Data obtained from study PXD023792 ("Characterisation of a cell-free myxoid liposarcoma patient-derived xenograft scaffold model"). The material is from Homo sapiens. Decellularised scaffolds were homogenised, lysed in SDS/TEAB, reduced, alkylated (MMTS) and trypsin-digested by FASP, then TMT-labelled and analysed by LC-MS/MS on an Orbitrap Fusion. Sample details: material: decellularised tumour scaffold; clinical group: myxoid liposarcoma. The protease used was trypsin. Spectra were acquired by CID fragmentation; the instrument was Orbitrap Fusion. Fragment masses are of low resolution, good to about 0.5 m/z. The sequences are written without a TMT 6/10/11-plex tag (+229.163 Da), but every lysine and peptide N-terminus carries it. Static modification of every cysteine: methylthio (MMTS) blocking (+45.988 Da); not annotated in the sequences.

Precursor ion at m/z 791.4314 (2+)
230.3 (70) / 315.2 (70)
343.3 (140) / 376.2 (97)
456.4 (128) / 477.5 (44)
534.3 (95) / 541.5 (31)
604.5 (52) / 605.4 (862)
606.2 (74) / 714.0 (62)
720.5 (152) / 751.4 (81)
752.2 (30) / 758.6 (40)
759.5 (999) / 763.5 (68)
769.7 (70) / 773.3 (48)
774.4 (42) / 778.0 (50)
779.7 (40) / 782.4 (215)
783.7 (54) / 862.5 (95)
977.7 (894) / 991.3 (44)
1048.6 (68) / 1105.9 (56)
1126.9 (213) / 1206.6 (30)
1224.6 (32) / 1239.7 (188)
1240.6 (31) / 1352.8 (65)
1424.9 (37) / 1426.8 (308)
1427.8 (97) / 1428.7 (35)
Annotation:
y1 +K	376.2
y2 +T	477.5
y3 +G	534.3
y5 +DA	720.5
y7 +WA	977.7
y8 +C	1126.9
y9 +L	1239.7
b1 +L	343.3
b2 +L	456.4
b5 +CWA	862.5
b7 +DA	1048.6
b9 +GT	1206.6
a1	315.2
a4	763.5
y4 or b3	605.4
precursor-H2O++	782.4
y9 13C	1240.6
Best candidate: LLCWADAGTK, 99%
Theoretical neutral mass: 1580.8461 Da
Mass error: +1.4 ppm
Share of listed intensity explained: 58%
Protein match: Nidogen-2 (NID2, Q14112)
Species: Homo sapiens
Measured neutral mass: 1580.848 Da